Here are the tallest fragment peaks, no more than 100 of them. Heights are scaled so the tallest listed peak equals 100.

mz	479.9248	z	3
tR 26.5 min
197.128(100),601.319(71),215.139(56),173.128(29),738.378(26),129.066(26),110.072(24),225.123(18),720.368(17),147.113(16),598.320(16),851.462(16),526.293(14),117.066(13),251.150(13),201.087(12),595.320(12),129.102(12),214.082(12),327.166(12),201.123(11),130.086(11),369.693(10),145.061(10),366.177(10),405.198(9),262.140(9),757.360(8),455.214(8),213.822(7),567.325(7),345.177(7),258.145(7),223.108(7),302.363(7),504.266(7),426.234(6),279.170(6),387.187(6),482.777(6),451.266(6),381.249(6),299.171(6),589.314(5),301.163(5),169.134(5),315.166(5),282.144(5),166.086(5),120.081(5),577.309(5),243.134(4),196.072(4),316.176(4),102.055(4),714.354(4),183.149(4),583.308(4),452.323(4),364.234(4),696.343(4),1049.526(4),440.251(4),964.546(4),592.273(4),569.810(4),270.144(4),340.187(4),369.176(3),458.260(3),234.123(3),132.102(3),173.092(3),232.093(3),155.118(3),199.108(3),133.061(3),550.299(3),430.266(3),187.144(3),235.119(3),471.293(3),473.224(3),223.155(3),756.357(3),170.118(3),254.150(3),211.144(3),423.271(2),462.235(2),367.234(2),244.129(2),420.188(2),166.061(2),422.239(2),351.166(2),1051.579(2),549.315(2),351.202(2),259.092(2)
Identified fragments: 147.113 is y1 | 262.140 is y2 | 405.198 is y3 | 504.266 is y4 | 601.319 is y5 | 301.163 is y5^2+ | 738.378 is y6 | 369.693 is y6^2+ | 851.462 is y7 | 426.234 is y7^2+ | 964.546 is y8 | 482.777 is y8^2+ | 1051.579 is y9 | 526.293 is y9^2+ | 569.810 is y10^2+ | 598.320 is y11^2+ | 243.134 is b2 | 387.187 is b4 | 129.102 is y1-18 | 130.086 is y1-17 | 244.129 is y2-18 | 583.308 is y5-18 | 720.368 is y6-18 | 589.314 is y11-18^2+ | 225.123 is b2-18 | 282.144 is b3-18 | 369.176 is b4-18 | 102.055 is a1 | 215.139 is a2 | 117.066 is internal-GS-28 | 145.061 is internal-GS | 169.134 is internal-PV-28 | 173.128 is internal-SL-28 | 197.128 is internal-PV | 201.123 is internal-SL | 214.082 is internal-GSS-18 | 223.155 is internal-LH-28 | 232.093 is internal-GSS | 235.119 is internal-HP | 251.150 is internal-LH | 258.145 is internal-IGS | 259.092 is internal-E[Methyl]D | 340.187 is internal-PVE[Methyl] | 345.177 is internal-IGSS | 364.234 is internal-LLH | 451.266 is internal-SLLH | 455.214 is internal-PVE[Methyl]D | 110.072 is immonium H
Candidates:
#1 EIGSSLLHPVE[Methyl]DK: 0.90
Modified residues: methylation on E11
Molecular formula: C63H104N16O22
Monoisotopic mass: 1436.7511 Da
Share of listed intensity explained: 72%
Neutral mass: 1436.753 Da
Residues whose order the peaks leave open: E1-I2

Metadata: Sample species: Legionella pneumophila. Enzyme used for proteolysis: trypsin. How were the spectra acquired? On Q Exactive, using HCD.